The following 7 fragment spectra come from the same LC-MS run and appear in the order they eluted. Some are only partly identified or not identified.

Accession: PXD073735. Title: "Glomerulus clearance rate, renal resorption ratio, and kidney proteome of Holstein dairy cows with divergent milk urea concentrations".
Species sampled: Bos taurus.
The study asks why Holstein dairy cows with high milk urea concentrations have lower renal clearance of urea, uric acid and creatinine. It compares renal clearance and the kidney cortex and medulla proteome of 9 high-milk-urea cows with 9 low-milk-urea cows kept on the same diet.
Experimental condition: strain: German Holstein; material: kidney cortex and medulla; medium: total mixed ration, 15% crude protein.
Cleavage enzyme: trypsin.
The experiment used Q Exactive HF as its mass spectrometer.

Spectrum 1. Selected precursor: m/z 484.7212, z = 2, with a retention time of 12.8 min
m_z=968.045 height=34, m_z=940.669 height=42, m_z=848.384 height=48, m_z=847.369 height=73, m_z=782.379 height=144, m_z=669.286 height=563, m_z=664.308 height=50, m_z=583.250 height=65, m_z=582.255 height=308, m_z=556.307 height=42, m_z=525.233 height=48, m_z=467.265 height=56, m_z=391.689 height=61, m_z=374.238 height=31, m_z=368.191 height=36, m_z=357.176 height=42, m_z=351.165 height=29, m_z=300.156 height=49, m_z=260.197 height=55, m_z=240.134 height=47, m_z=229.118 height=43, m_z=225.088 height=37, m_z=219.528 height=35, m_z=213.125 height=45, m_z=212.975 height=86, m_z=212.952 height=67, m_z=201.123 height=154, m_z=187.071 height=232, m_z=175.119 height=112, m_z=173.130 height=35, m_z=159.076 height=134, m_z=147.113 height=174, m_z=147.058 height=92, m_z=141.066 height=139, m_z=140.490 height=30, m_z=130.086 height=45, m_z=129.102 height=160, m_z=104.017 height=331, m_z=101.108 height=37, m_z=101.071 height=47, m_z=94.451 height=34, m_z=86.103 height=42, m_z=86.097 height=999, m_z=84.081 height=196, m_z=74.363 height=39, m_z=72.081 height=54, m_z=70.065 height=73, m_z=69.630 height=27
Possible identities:
1. ADLSGM[+31.9898]SGAK | 0.85
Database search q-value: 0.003
Protein's organism: Bos taurus
Ion assignments: 147.113 y1 +K; 525.233 y5; 582.255 y6 +G; 669.286 y7 +S; 782.379 y8 +L; 391.689 y8²⁺; 187.071 b2 +AD; 300.156 b3 +L; 129.102 y1-H2O; 130.086 y1-NH3; 201.123 y2-NH3; 159.076 a2; 229.118 internal DL; 84.081 immonium K-NH3; 86.097 immonium L/I; 101.108 immonium K

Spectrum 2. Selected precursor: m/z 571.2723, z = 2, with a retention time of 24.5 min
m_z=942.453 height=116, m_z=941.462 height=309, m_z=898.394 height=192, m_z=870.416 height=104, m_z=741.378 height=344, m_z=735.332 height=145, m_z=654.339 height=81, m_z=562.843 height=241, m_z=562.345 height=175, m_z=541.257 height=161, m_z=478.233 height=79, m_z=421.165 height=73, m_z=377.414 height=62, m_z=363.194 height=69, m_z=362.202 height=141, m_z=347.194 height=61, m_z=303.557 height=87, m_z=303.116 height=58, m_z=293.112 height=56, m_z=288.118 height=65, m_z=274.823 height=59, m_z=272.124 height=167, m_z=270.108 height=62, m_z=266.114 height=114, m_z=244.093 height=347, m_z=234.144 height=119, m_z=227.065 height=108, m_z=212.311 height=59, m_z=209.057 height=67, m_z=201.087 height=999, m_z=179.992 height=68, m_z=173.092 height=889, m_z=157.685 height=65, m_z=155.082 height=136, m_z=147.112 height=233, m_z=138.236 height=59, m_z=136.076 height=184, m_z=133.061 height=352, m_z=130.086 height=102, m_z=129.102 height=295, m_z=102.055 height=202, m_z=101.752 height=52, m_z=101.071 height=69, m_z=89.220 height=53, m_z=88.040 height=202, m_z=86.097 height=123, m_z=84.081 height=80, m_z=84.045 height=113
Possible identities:
1. EAASEKYSEK | 0.95
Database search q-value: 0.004
Protein's organism: Bos taurus
Ion assignments: 147.112 y1 +K; 363.194 y3 +SE; 654.339 y5 +KY; 870.416 y7 +SE; 941.462 y8 +A; 201.087 b2 +EA; 272.124 b3 +A; 129.102 y1-H2O; 130.086 y1-NH3; 102.055 a1; 173.092 a2; 270.108 internal ASE-H2O; 288.118 internal ASE; 84.045 immonium E-H2O; 84.081 immonium K-NH3; 136.076 immonium Y

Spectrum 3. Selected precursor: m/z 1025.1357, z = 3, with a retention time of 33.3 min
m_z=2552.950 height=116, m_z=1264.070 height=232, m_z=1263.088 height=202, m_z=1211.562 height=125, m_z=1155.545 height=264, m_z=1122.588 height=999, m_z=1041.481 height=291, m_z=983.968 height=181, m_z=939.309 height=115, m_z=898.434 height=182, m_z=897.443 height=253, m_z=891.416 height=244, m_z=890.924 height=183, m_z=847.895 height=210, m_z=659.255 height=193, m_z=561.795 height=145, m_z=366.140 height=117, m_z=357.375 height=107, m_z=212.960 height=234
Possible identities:
1. TSTEQSQEVDSVSPEETDPKPSQPEPSR selected as M+2 | 0.85
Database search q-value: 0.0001
Protein's organism: Bos taurus
Ion assignments: 897.443 y8; 1122.588 y10 +PK; 561.795 y10²⁺; 890.924 y16²⁺; 983.968 y18²⁺ +SV; 1041.481 y19²⁺ +D; 1155.545 y21²⁺ +EV; 1263.088 y23²⁺ +SQ

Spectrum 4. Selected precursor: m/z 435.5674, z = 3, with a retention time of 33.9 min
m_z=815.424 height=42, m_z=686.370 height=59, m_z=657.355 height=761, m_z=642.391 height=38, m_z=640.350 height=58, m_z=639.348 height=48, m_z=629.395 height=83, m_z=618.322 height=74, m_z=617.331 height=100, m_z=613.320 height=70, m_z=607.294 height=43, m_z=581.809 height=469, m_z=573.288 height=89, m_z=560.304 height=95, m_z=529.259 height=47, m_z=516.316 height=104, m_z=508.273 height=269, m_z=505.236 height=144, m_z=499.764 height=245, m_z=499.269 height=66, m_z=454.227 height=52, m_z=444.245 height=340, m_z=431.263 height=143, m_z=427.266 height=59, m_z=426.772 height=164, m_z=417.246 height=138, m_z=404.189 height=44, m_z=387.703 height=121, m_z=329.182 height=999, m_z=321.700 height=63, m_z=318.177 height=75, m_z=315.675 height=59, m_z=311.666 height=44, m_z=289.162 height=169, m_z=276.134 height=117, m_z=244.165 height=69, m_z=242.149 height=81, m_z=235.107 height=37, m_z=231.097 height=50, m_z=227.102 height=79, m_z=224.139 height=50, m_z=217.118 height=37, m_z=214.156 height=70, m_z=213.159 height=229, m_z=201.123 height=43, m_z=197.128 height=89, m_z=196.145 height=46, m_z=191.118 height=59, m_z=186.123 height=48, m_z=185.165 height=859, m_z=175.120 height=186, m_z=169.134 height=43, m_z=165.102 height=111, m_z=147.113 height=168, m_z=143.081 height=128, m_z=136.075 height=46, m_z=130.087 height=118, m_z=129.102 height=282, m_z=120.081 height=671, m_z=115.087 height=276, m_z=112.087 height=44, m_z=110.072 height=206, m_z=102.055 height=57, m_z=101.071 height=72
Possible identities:
1. KVTEDLLTDNR selected as M+1 | 0.90
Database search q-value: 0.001
Protein's organism: Bos taurus
Ion assignments: 175.120 y1 +R; 289.162 y2 +N; 404.189 y3 +D; 505.236 y4 +T; 618.322 y5 +L; 573.288 b5; 686.370 b6 +L; 508.273 b9²⁺ +LTD; 499.269 b9-H2O²⁺; 102.055 immonium E; 112.087 immonium R-NH3

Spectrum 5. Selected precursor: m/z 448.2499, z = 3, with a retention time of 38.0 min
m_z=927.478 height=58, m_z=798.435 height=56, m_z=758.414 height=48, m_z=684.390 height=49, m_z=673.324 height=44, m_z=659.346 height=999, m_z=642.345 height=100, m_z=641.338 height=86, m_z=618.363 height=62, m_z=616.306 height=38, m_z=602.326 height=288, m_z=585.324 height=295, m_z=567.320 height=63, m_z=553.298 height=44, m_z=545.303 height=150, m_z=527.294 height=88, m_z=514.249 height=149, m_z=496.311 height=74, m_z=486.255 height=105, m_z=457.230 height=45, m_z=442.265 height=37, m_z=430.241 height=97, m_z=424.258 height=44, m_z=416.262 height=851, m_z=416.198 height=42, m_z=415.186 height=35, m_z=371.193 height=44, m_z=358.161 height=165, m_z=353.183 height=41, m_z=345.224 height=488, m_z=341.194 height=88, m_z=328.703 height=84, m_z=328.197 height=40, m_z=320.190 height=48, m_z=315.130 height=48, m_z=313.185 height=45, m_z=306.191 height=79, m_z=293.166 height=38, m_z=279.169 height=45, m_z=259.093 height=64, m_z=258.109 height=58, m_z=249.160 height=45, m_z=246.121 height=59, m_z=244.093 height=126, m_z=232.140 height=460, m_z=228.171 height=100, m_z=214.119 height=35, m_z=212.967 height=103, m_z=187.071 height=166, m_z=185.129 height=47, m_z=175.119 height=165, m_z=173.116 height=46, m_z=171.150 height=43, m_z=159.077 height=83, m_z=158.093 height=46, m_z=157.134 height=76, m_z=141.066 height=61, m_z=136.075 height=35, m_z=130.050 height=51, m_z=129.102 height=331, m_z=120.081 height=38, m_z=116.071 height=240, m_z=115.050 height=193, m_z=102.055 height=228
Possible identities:
1. VKVDE[+14.0157]VGGEALGR | 0.85
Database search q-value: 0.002
Ion assignments: 175.119 y1 +R; 232.140 y2 +G; 345.224 y3 +L; 173.116 y3²⁺; 416.262 y4 +A; 545.303 y5 +E; 602.326 y6 +G; 659.346 y7 +G; 758.414 y8 +V; 228.171 b2 +VK; 442.265 b4 +VD; 585.324 b5 +E[+14.0157]; 293.166 b5²⁺; 684.390 b6 +V; 798.435 b8 +GG; 927.478 b9 +E; 158.093 y1-NH3; 328.197 y3-NH3; 527.294 y5-H2O; 641.338 y7-H2O; 424.258 b4-H2O; 115.050 internal GG; 157.134 internal AL-CO; 159.077 internal GE-CO; 185.129 internal AL; 187.071 internal GE; 214.119 internal VGG; 244.093 internal GGE; 258.109 internal GEA; 259.093 internal DE[+14.0157]; 315.130 internal GGEA; 358.161 internal VDE[+14.0157]; 371.193 internal GEAL; 457.230 internal VDE[+14.0157]V; 486.255 internal KVDE[+14.0157]; 102.055 immonium E

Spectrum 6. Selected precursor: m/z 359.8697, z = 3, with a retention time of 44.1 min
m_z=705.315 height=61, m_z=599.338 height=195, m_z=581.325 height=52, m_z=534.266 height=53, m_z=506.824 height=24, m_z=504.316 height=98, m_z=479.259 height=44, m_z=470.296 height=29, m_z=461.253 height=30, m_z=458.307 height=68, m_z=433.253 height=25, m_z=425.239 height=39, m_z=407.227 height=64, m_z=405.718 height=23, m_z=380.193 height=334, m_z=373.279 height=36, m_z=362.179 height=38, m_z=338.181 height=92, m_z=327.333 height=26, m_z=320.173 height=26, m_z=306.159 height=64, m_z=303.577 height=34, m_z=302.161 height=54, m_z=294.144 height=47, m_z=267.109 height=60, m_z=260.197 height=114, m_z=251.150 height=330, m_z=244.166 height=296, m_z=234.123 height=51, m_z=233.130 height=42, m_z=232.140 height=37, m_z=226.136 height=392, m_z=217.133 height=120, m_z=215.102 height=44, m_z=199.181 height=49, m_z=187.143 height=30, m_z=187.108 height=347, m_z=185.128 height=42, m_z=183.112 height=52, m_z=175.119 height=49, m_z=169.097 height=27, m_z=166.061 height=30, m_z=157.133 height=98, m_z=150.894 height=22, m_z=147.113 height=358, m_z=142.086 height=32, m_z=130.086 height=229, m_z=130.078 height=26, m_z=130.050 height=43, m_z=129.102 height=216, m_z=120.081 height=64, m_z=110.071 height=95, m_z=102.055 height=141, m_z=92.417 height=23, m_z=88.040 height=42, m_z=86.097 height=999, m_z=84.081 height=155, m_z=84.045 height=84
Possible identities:
1. LHEVED[-18.0106]LIK | 0.65
2. LHEVE[-18.0106]DLIK | 0.25
Protein's organism: Bos taurus
Ion assignments for the leading candidate: 147.113 y1 +K; 260.197 y2 +I; 373.279 y3 +L; 187.143 y3²⁺; 470.296 y4 +D[-18.0106]; 599.338 y5 +E; 251.150 b2 +LH; 380.193 b3 +E; 479.259 b4 +V; 705.315 b6 +ED[-18.0106]; 129.102 y1-H2O; 130.086 y1-NH3; 581.325 y5-H2O; 405.718 y7-NH3²⁺; 362.179 b3-H2O; 461.253 b4-H2O; 267.109 internal HE; 84.045 immonium E-H2O; 84.081 immonium K-NH3; 86.097 immonium L/I; 102.055 immonium E; 110.071 immonium H

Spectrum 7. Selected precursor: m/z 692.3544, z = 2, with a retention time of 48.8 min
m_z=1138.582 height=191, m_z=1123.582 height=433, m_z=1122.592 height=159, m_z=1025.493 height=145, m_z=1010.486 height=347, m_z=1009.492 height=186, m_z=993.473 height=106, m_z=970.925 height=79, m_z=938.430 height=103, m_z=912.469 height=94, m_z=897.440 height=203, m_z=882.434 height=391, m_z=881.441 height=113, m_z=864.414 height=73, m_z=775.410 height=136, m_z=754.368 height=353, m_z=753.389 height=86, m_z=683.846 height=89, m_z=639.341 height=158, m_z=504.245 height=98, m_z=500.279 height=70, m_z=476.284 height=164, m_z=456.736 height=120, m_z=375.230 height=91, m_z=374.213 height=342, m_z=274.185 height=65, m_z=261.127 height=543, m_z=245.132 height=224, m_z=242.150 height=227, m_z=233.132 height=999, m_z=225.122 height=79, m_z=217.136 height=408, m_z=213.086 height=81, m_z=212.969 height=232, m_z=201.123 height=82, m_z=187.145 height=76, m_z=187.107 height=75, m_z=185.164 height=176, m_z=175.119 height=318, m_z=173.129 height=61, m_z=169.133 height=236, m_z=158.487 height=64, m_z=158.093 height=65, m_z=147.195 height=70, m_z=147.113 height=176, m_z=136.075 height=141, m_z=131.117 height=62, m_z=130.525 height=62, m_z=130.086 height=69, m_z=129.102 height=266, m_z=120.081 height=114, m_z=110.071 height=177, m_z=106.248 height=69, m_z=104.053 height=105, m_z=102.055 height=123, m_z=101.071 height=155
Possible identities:
1. M[+15.9949]ILQQN[+0.9840]YTSLR | 0.70
2. M[+15.9949]ILQQ[+0.9840]NYTSLR | 0.25
Protein's organism: Bos taurus
Ion assignments for the leading candidate: 175.119 y1 +R; 375.230 y3 +SL; 476.284 y4 +T; 639.341 y5 +Y; 754.368 y6 +N[+0.9840]; 882.434 y7 +Q; 1010.486 y8 +Q; 1123.582 y9 +L; 261.127 b2 +M[+15.9949]I; 374.213 b3 +L; 158.093 y1-NH3; 864.414 y7-H2O; 993.473 y8-NH3; 233.132 a2; 683.846 parent-NH3²⁺; 173.129 internal SL-CO; 201.123 internal SL; 242.150 internal LQ; 101.071 immonium Q; 104.053 immonium M; 136.075 immonium Y